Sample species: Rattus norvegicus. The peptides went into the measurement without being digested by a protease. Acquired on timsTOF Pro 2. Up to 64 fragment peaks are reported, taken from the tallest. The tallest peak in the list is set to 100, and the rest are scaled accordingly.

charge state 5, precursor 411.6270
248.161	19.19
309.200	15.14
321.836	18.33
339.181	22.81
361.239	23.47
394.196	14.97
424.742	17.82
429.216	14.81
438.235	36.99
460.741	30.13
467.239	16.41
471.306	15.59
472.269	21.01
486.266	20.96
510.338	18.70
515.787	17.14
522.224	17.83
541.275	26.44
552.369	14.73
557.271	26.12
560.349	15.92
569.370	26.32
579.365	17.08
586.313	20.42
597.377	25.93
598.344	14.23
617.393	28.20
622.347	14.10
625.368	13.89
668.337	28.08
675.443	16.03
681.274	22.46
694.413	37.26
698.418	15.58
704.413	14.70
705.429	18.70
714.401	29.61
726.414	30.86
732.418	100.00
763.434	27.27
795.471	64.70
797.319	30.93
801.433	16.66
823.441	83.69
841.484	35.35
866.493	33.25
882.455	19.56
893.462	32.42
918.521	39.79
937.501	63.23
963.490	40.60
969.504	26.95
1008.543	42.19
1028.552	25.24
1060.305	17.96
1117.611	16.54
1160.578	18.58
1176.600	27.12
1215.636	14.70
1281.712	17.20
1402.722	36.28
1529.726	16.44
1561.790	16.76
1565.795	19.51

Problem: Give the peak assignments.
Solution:
mz,ion
248.161,y2 +TK
361.239,y3 +L
617.393,y6 +GAK
309.200,y6(2+)
732.418,y7 +D
1117.611,y11
510.338,b4
597.377,b5 +S
694.413,b6 +P
937.501,b8 +EN
1008.543,b9 +A
1565.795,b15
714.401,y7-H2O
1028.552,y10-H2O
579.365,b5-H2O
460.741,b8-NH3(2+)
1176.600,b11-H2O

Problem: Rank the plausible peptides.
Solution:
1. PKRKSPENAEGKDGAKLTK [0.99]

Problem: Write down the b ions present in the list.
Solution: b4, b5, b6, b8, b9 and b15.

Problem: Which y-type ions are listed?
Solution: y2, y3, y6, y7 and y11.